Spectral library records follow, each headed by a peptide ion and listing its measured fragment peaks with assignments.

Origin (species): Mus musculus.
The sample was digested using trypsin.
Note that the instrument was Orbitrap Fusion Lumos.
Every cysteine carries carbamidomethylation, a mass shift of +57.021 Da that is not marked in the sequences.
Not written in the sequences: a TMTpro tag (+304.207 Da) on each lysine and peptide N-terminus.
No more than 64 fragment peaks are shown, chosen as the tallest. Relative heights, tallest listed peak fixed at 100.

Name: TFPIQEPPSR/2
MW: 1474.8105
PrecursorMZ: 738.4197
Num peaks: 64
101.071 6 imm. Q
110.071 5
112.087 4 imm. R-NH3
120.081 6 imm. F
136.076 12
173.151 4
175.120 21 y1
215.140 7
230.171 25
233.130 10
242.150 4
243.135 8
261.125 11
299.173 7
300.157 4
305.215 23 intact tag
339.204 7 internal-PIQ
342.178 9 y3-NH3
362.237 4
378.269 4 a1
388.296 7
390.306 6
396.226 15
406.264 20 b1
418.302 10
436.256 12
438.246 7 y4-H2O
439.232 31 y4-NH3
451.322 16
456.259 100 y4
461.306 8
468.247 6 internal-PIQE
486.321 4
525.341 6 a2
534.361 15
535.327 4 b2-H2O
549.343 10
552.369 6
553.333 23 b2
585.302 4 y5
620.380 8
713.353 5
721.386 5
735.483 6
762.438 4
763.465 13 b4
794.478 7
801.542 5
816.514 5
851.494 7
891.531 8 b5
923.499 21 y8
1020.570 9 b6
1070.571 12 y9
1171.613 5
1246.665 9
1276.677 4
1297.666 4
1301.682 6
1302.689 11
1303.687 14
1314.692 25
1319.705 45
1320.709 80
Chance of being right: 0.90